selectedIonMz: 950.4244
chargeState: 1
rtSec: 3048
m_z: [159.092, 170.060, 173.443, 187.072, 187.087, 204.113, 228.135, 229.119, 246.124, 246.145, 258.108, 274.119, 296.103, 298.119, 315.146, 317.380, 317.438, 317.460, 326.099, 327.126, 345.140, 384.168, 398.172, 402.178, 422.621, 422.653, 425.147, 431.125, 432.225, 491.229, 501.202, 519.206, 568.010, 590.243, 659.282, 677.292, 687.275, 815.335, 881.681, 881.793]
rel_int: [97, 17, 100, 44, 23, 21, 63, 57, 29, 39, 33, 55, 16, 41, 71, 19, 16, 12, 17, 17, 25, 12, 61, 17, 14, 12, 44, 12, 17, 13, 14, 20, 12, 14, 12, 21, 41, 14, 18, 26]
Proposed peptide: GEASSSWQV, probability 99%
PTMs: none
Elemental formula: C40H59N11O16
Calculated monoisotopic mass: 949.4141 Da
Matched intensity: 36%
Bonds covered: 5 of 8
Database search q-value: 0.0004
Source protein: Activating molecule in BECN1-regulated autophagy protein 1 (AMBRA1, Q9C0C7)
Taxon: Homo sapiens
Measured neutral mass: 949.417 Da
Order not shown by the fragments: G1-E2, Q8-V9
Marked peaks:
immonium W: 159.092
b2: 187.072
y2-18: 228.135
y2: 246.145
b3: 258.108
b4-18: 327.126
b4: 345.140
internal-SWQ-18: 384.168
internal-SWQ: 402.178
y3: 432.225
b6: 519.206
b7-18: 687.275
b8-18: 815.335

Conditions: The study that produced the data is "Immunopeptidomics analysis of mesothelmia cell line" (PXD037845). The sample was prepared from Homo sapiens. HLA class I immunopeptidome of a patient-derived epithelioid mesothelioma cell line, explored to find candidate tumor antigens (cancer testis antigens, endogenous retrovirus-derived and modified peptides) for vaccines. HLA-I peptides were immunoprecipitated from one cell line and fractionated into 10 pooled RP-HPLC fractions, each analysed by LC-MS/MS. Data were acquired on peptides that had not been treated with a protease. Acquired on Orbitrap Fusion.